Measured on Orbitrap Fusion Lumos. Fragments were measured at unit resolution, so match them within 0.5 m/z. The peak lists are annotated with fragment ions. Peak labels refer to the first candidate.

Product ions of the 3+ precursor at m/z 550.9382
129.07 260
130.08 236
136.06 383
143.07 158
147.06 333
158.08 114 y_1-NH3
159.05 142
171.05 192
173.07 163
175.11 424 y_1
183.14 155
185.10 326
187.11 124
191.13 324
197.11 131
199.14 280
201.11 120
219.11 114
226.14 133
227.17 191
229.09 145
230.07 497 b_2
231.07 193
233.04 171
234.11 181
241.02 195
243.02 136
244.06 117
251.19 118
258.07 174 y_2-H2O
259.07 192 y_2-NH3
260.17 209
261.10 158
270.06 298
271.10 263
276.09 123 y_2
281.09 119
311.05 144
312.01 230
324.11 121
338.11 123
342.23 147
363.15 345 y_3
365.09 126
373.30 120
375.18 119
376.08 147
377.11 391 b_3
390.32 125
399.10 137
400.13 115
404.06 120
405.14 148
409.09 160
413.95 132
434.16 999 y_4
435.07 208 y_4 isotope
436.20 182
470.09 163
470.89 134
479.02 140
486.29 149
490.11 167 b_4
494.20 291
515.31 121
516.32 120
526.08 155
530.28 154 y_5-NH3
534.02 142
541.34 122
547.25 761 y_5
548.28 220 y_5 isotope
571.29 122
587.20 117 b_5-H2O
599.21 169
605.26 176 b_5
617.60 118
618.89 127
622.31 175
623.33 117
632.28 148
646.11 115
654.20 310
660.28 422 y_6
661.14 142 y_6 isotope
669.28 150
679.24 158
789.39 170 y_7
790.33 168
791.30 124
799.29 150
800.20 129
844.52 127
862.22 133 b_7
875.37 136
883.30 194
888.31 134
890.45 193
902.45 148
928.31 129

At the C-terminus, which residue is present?
That is arginine (R).

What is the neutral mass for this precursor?
First m/z − 1.00728, then × 3: 1649.793 Da.

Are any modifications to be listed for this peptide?
Yes, it bears oxidation on M3.

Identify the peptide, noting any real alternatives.
#1 TQM[+15.9949]LDQEELLASTR (confidence 99%)

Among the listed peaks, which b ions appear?
b2, b3, b4, b5 and b7.

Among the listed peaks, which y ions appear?
y1, y2, y3, y4, y5, y6 and y7.